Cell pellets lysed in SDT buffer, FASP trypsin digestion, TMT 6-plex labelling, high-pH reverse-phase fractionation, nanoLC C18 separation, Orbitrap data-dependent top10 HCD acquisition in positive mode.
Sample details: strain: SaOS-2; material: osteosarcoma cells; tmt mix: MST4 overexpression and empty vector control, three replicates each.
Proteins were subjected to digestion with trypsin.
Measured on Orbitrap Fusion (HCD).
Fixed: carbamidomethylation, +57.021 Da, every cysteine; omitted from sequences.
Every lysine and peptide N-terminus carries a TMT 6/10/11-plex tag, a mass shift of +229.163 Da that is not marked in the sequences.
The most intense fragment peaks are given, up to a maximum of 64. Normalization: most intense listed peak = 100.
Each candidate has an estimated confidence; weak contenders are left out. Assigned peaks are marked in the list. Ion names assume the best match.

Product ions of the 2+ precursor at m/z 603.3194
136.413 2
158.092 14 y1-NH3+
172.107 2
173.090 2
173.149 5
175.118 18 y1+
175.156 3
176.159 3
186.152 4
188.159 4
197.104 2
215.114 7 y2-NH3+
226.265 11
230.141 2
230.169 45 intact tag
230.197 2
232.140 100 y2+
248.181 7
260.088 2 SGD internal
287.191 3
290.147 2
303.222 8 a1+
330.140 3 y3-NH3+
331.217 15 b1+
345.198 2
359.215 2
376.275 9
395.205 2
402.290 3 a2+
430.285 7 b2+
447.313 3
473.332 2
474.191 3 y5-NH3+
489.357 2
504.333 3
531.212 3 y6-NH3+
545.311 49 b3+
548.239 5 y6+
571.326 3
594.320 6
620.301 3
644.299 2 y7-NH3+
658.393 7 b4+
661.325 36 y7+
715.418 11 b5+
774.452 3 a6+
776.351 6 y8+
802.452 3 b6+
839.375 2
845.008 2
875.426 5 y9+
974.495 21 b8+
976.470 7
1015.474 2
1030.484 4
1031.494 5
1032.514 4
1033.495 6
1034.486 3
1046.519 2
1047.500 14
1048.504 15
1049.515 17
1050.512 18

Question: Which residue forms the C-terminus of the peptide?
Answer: R, arginine.

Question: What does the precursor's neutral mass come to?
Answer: Neutral mass: 1204.624 Da; formula: (m/z − 1.00728) × 2.

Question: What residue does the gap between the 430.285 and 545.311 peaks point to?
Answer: gap=115.026; residue=aspartate (D); residue mass=115.027

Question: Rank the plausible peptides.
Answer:
#1 TVDLGSGDGR | 0.99